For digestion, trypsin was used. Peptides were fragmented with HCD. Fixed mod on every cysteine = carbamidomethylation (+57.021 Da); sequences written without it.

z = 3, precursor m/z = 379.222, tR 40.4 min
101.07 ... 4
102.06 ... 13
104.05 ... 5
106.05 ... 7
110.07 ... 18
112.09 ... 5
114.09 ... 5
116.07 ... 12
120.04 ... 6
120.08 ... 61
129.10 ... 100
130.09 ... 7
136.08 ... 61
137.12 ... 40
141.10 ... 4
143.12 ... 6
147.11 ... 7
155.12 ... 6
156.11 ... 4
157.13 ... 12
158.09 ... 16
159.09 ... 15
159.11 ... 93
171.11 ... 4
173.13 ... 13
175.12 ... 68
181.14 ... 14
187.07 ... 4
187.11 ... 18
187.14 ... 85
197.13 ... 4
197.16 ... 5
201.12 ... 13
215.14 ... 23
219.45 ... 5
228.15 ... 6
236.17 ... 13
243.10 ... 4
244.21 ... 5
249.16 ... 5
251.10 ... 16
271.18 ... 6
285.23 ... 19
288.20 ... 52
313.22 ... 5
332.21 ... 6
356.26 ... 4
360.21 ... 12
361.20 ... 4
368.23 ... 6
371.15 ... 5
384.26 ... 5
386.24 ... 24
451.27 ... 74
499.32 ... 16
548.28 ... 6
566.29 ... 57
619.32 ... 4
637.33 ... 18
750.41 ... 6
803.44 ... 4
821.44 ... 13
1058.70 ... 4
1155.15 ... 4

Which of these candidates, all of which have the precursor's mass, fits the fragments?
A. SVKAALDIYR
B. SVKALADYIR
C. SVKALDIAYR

B, SVKALADYIR.

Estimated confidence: confident, 99%
Peaks accounted for: 112.09: R-NH3 immonium, 136.08: Y immonium, 158.09: y1-NH3, 159.11: a2, 175.12: y1, 187.07: internal AD, 187.11: b2, 271.18: y2-NH3, 288.20: y2, 313.22: internal KAL, 368.23: b4-H2O, 386.24: b4, 451.27: y3, 499.32: b5, 548.28: y4-H2O, 566.29: y4, 619.32: y5-H2O, 637.33: y5, 750.41: y6, 803.44: y7-H2O, 821.44: y7